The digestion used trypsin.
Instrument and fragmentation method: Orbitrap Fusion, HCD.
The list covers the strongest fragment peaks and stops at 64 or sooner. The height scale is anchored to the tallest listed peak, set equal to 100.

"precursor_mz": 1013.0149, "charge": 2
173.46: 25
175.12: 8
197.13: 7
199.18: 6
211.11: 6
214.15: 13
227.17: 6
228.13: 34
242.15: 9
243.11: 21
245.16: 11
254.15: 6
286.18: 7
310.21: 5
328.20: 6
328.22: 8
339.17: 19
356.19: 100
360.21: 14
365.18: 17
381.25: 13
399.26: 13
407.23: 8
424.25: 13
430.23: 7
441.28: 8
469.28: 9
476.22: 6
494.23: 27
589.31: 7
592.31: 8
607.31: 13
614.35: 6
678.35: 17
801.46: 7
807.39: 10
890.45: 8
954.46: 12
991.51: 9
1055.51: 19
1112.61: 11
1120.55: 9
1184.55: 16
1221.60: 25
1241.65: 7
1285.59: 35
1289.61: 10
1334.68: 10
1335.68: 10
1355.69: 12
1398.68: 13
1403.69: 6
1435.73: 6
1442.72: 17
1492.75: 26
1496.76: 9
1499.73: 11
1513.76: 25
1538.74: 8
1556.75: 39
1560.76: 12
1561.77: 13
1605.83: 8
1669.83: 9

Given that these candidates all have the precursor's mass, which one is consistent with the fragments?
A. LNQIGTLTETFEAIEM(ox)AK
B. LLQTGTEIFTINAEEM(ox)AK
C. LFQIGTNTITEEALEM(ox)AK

Answer: A

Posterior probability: 99%
Identified fragments:
211.11 → b2-NH3
214.15 → int QI-CO
228.13 → b2
242.15 → int QI
243.11 → int NQ
328.20 → a3
339.17 → b3-NH3
356.19 → b3
365.18 → y3
430.23 → y4-CH4SO
441.28 → a4
469.28 → b4
476.22 → y4-H2O
494.23 → y4
607.31 → y5
614.35 → y6-CH4SO
678.35 → y6
807.39 → y7
890.45 → y8-CH4SO
954.46 → y8
991.51 → y9-CH4SO
1055.51 → y9
1120.55 → y10-CH4SO
1184.55 → y10
1221.60 → y11-CH4SO
1285.59 → y11
1334.68 → y12-CH4SO
1335.68 → y12-CH4SO M+1
1398.68 → y12
1435.73 → y13-CH4SO
1492.75 → y14-CH4SO
1499.73 → y13
1538.74 → y14-H2O
1556.75 → y14
1605.83 → y15-CH4SO
1669.83 → y15